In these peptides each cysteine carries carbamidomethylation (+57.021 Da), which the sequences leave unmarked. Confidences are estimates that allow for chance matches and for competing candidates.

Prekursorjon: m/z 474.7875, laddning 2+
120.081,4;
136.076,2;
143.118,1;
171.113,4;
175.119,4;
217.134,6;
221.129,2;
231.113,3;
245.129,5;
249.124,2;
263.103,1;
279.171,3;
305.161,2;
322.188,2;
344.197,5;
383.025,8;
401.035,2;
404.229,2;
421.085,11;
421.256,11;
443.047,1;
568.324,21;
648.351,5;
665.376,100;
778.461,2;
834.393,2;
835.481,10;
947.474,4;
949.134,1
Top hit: LGIPFVFR, 0.99
Modified residues: none; Chemical formula: C48H73N11O9; Error: +1.2 ppm; Matched intensity: 81%; Bonds covered: 7 of 7; Residues the ladder does not order: none
Ion assignments:
* 175.119 = y1
* 322.188 = y2
* 421.256 = y3
* 568.324 = y4
* 665.376 = y5
* 778.461 = y6
* 835.481 = y7
* 171.113 = b2
* 305.161 = y2-NH3
* 404.229 = y3-NH3
* 648.351 = y5-NH3
* 143.118 = a2
* 217.134 = int PF-CO
* 245.129 = int PF
* 344.197 = int PFV
* 120.081 = immonium F

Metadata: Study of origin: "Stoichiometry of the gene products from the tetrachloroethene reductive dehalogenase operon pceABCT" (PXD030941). For digestion, trypsin was used. Measurements were performed with Orbitrap Exploris 480 as the instrument.